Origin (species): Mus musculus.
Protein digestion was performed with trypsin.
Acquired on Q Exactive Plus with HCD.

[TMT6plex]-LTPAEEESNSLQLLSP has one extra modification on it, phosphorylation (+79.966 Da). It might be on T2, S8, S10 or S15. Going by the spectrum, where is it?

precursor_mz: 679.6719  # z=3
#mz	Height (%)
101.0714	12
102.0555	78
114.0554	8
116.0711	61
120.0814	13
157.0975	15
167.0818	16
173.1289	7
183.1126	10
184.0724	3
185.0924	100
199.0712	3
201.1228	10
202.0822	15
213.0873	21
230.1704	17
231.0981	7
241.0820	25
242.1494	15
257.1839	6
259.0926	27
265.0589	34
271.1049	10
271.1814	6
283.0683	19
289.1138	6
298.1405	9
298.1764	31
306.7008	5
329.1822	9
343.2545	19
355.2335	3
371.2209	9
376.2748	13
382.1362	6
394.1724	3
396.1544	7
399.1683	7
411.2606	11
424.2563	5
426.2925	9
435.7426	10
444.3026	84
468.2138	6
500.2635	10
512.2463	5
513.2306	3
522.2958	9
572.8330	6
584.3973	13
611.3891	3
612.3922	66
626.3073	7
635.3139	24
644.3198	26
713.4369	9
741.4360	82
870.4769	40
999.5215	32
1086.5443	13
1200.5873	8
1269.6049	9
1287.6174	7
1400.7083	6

The modification is located at S15, i.e. [TMT6plex]-LTPAEEESNSLQLLS[Phospho]P. Compatible with y2+ at 283.0683, y3+ at 396.1544 and b10+ at 1287.6174: S15. Not compatible: S10. Looking at y2+ at 283.0683, b8+ at 1086.5443 and b9+ at 1200.5873, the match is with S15, not with S8. Looking at b2+ at 444.3026, b4+ at 612.3922 and b5+ at 741.4360, the match is with S15, not with T2.

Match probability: 0.99
Annotation: 101.0714: immonium Q; 102.0555: immonium E; 116.0711: y1+; 173.1289: internal SL-CO; 183.1126: internal SL-H2O; 184.0724: internal SN-H2O; 185.0924: y2-H3PO4+; 201.1228: internal SL; 202.0822: internal SN; 230.1704: cleaved tag; 231.0981: internal EE-CO; 241.0820: internal EE-H2O; 242.1494: internal LQ; 259.0926: internal EE; 265.0589: y2-H2O+; 271.1049: internal SNS-H2O; 283.0683: y2+; 289.1138: internal SNS; 298.1405: internal PAE; 298.1764: y3-H3PO4+; 329.1822: internal SLQ; 343.2545: b1+; 355.2335: internal LQL; 394.1724: internal LLS[Phospho]; 396.1544: y3+; 411.2606: y4-H3PO4+; 426.2925: b2-H2O+; 444.3026: b2+; 584.3973: a4+; 612.3922: b4+; 713.4369: a5+; 741.4360: b5+; 870.4769: b6+; 999.5215: b7+; 1086.5443: b8+; 1200.5873: b9+; 1269.6049: b10-H2O+; 1287.6174: b10+; 1400.7083: b11+